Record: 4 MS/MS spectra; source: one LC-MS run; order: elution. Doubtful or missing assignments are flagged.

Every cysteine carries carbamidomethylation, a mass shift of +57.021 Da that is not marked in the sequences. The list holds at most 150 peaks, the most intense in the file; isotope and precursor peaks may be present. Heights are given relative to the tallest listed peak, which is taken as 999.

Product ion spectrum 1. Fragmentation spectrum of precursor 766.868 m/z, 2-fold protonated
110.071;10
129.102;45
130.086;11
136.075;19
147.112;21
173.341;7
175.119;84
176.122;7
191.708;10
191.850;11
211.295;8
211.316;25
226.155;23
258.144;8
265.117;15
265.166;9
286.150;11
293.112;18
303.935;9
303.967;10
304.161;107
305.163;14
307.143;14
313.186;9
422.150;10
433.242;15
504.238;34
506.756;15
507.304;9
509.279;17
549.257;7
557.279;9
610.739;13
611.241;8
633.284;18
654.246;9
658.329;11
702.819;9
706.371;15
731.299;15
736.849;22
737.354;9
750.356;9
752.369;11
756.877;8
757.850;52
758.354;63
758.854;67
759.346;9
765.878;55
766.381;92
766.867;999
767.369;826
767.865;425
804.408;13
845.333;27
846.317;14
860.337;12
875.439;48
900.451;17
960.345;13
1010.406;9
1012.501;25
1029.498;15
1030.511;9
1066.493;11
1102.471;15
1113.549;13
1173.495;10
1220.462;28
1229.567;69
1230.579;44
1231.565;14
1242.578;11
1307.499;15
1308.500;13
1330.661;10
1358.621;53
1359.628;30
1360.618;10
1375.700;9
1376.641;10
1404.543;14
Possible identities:
#1 KIQHELEEAEER with a sodium ion in place of a proton (+21.982 Da); the site is not settled, 0.45
#2 KLQHELEEAEER, carrying a sodium ion in place of a proton (+21.982 Da) at an undetermined site, 0.45
Annotated peaks (first sequence): 766.867 -> parent++, 767.369 -> parent++ M+1, 767.865 -> parent++ M+2, 304.161 -> y2, 175.119 -> y1, 1229.567 -> b10, 758.854 -> parent-NH3++ M+1, 758.354 -> parent-NH3++, 1358.621 -> b11, 1230.579 -> b10 M+1, 504.238 -> y4, 1359.628 -> b11 M+1, 633.284 -> y5, 900.451 -> b7, 1029.498 -> b8, 305.163 -> y2 M+1, 286.150 -> y2-H2O, 658.329 -> b5, 110.071 -> immonium H, 507.304 -> b4, 702.819 -> y11++, 176.122 -> y1 M+1

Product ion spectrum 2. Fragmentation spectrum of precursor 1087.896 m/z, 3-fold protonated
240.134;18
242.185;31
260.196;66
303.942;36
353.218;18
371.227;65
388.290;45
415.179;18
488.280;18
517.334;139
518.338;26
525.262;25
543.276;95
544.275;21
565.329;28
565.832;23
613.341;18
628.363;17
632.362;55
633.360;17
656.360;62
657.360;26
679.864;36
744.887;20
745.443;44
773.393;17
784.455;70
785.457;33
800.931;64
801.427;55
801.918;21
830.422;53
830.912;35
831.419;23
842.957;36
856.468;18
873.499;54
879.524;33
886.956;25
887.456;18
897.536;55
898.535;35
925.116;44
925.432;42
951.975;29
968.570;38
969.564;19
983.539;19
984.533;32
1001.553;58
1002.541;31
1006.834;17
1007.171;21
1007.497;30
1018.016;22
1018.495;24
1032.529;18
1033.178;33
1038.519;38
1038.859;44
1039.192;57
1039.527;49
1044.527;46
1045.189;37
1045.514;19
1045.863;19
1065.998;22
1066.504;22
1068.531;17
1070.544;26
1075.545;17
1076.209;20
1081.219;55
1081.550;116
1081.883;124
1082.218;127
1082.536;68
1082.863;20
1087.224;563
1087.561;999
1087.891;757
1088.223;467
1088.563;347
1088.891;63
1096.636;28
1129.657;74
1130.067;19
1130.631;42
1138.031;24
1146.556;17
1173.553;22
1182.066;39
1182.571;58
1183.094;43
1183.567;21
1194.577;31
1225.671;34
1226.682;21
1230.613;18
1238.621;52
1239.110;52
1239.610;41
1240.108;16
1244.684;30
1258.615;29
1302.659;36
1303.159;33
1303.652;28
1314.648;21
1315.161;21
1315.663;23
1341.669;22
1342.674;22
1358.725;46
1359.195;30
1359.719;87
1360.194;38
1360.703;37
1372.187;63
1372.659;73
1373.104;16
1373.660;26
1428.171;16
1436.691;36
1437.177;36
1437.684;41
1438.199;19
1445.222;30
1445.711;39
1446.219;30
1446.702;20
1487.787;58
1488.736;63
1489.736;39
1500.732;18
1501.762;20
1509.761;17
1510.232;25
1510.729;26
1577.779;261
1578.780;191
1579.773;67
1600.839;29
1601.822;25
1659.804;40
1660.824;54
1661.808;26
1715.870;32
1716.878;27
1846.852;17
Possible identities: no confident match

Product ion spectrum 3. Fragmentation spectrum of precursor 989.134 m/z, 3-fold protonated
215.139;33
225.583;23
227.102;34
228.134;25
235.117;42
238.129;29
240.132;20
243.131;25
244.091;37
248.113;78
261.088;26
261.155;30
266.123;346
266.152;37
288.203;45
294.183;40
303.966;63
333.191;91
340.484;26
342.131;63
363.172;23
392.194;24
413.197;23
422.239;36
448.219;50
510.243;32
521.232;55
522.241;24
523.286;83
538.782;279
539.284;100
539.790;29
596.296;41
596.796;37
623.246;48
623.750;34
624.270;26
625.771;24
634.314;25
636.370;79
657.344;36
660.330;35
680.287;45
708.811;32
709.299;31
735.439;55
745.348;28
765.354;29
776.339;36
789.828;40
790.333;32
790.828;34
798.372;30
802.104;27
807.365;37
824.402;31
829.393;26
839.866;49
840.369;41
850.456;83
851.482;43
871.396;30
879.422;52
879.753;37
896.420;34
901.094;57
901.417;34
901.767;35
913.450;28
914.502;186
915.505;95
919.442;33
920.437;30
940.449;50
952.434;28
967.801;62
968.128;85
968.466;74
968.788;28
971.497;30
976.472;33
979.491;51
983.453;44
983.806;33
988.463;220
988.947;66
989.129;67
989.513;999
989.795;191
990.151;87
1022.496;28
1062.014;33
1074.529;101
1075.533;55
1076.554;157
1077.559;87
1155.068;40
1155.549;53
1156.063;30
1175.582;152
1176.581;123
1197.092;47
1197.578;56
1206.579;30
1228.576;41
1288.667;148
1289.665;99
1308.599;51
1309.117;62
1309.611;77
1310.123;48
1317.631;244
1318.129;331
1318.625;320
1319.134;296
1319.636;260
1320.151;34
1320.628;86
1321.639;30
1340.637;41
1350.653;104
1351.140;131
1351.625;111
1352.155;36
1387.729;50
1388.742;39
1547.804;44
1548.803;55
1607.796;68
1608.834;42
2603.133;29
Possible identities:
#1 AGHPFM[Oxidation]WNEHLGYVLTCPSNLGTGLR with a sodium ion in place of a proton (+21.982 Da); the site is not settled, 0.85
#2 another sequence or form, 0.15
Protein match: Creatine kinase M-type (Ckm, P07310) | Protein's organism: Mus musculus
Annotated peaks: 266.123 -> b3, 1318.625 -> y23-CH4SO++, 1319.134 -> y23-CH4SO++ M+1, 1319.636 -> y23-CH4SO++ M+2, 914.502 -> y9, 1175.582 -> y11, 1288.667 -> y12, 1176.581 -> y11 M+1, 1350.653 -> y23++, 1074.529 -> y10, 1289.665 -> y12 M+1, 915.505 -> y9 M+1, 968.128 -> parent-CH4SO+++ M+1, 248.113 -> b3-H2O, 968.466 -> parent-CH4SO+++ M+2, 1607.796 -> y15, 989.129 -> parent+++, 967.801 -> parent-CH4SO+++, 1075.533 -> y10 M+1, 1387.729 -> y13, 623.246 -> b10++, 288.203 -> y2, 983.453 -> parent-NH3+++, 1228.576 -> y21++, 789.828 -> b13++, 1155.068 -> y20++, 1388.742 -> y13 M+1, 790.828 -> b13++ M+2, 623.750 -> b10++ M+1, 1062.014 -> y19++, 510.243 -> b5, 790.333 -> b13++ M+1, 238.129 -> a3, 2603.133 -> b23-H2O, 363.172 -> b4

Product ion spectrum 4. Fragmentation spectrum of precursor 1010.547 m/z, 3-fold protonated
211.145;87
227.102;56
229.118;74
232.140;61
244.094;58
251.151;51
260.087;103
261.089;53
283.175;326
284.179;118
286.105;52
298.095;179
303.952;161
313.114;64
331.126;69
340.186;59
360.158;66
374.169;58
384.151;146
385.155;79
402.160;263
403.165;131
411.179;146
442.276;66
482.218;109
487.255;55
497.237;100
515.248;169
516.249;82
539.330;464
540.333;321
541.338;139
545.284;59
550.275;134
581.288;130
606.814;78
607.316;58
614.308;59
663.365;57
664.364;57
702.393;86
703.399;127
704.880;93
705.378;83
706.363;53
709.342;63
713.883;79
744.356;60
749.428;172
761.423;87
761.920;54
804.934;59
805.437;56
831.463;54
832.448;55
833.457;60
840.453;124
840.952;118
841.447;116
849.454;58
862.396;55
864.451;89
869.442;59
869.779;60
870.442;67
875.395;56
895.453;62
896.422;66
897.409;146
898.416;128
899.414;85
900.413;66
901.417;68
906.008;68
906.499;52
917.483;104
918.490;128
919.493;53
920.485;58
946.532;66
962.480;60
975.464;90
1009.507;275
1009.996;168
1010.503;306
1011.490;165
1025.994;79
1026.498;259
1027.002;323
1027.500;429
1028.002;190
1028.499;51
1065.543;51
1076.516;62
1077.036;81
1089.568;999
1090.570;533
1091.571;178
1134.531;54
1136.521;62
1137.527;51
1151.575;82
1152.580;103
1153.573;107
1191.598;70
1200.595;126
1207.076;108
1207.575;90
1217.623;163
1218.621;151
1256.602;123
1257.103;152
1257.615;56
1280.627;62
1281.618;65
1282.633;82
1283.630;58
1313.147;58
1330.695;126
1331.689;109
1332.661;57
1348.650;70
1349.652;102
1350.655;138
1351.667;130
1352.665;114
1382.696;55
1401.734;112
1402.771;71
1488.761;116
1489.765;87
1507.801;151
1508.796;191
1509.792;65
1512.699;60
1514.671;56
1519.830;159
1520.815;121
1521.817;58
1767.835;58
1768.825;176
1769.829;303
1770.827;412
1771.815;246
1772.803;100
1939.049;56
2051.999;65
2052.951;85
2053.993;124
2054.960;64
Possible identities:
#1 CHLAVQGPVHILTLSALQPQDSGLVAFR isolated at M+2, 0.99
Mods: only the fixed ones | Protein match: Obscurin (Obscn, A2AAJ9) | Protein's organism: Mus musculus
Annotated peaks: 1089.568 -> y10, 1090.570 -> y10 M+1, 298.095 -> b2, 1091.571 -> y10 M+2, 749.428 -> y7, 1217.623 -> y11, 1218.621 -> y11 M+1, 411.179 -> b3, 550.275 -> b10++, 581.288 -> b5, 1330.695 -> y12, 1200.595 -> y11-NH3, 840.453 -> b16-H2O++, 840.952 -> b16-H2O++ M+1, 1488.761 -> y14, 841.447 -> b16-H2O++ M+2, 1401.734 -> y13, 1331.689 -> y12 M+1, 482.218 -> b4, 260.087 -> DSG internal, 704.880 -> b13-H2O++, 864.451 -> y8, 761.423 -> b14-H2O++, 1489.765 -> y14 M+1, 705.378 -> b13-H2O++ M+1, 713.883 -> b13++, 606.814 -> b11++, 331.126 -> QDS internal, 906.008 -> b17++, 313.114 -> QDS-H2O internal, 709.342 -> b6, 962.480 -> b9, 804.934 -> b15-H2O++, 545.284 -> y10++, 849.454 -> b16++, 607.316 -> b11++ M+1, 663.365 -> b12++, 805.437 -> b15-H2O++ M+1, 1939.049 -> b18, 761.920 -> b14-H2O++ M+1

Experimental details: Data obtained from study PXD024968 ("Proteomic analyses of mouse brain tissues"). Derived from Mus musculus. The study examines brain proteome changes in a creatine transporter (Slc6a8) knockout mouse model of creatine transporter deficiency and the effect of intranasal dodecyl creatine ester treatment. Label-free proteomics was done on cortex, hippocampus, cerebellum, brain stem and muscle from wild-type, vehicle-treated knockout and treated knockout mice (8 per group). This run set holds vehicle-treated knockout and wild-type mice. The digesting enzyme was trypsin. Measured on Q Exactive HF (HCD).